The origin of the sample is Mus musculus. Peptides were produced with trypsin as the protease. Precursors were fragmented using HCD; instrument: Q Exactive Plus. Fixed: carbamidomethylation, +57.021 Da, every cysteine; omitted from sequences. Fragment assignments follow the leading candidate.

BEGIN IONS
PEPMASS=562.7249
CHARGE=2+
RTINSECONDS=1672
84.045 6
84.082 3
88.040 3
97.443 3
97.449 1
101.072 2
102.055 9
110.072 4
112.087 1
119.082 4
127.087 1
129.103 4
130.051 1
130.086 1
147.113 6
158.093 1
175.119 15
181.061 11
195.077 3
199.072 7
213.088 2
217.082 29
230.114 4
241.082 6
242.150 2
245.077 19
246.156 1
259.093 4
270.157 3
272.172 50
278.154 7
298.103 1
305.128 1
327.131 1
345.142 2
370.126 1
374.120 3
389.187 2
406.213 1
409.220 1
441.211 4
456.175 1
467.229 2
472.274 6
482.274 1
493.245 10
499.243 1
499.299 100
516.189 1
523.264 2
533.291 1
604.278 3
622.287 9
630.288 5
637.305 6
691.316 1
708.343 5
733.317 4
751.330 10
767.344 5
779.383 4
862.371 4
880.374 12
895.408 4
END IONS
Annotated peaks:
ion	m/z
immonium E-H2O	84.05
immonium K-NH3	84.08
a1	88.04
immonium Q	101.07
immonium E	102.06
y1-H2O	129.10
y1-NH3	130.09
y1	147.11
a2	217.08
b2	245.08
y2	278.15
internal ESQ-H2O	327.13
internal ESQ	345.14
b3	374.12
y3-NH3	389.19
y3	406.21
y4	493.25
y5-H2O	604.28
y5	622.29
y6-H2O	733.32
y6	751.33
y7-H2O	862.37
y7	880.37
Candidate: DEEEESQMK - 99%
Modifications: none | Molecular formula: C43H69N11O22S | Monoisotopic mass: 1123.4339 Da | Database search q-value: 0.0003 | Protein match: Drebrin (Dbn1, Q9QXS6) | Position in protein: 262-270 | Precursor neutral mass: 1123.435 Da | Residues whose order the peaks leave open: D1-E2